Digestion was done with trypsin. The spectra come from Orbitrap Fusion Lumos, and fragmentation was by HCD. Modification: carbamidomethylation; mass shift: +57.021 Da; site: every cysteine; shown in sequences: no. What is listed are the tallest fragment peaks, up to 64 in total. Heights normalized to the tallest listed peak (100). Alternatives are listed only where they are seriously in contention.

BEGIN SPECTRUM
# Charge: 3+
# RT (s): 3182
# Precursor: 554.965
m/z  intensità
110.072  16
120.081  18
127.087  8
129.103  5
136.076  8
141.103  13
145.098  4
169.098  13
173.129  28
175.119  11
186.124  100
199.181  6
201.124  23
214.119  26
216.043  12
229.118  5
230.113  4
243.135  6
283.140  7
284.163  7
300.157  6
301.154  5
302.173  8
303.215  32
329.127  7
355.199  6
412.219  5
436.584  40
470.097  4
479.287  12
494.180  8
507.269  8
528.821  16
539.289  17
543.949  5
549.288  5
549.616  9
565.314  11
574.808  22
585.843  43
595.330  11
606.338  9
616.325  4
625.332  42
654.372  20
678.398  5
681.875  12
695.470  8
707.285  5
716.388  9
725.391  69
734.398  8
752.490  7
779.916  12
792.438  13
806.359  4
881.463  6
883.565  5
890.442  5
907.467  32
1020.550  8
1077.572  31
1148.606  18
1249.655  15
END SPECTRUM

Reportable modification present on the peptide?
Nope.

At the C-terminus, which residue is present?
R, that is, arginine.

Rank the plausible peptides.
* NVSLTAGIDNLFDKR 0.99

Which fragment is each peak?
120.081 F immonium
173.129 int SL-CO
175.119 y1
186.124 a2
201.124 int SL
214.119 b2
229.118 int ID
230.113 int TAG
283.140 b3-H2O
284.163 int SLT-H2O
301.154 b3
302.173 int SLT
303.215 y2
539.289 y9^2
549.288 parent-NH3^3
565.314 y4
574.808 y10^2
616.325 y11-H2O^2
625.332 y11^2
678.398 y5
681.875 y12^2
716.388 y13-H2O^2
725.391 y13^2
792.438 y6
890.442 y7-NH3
907.467 y7
1020.550 y8
1077.572 y9
1148.606 y10
1249.655 y11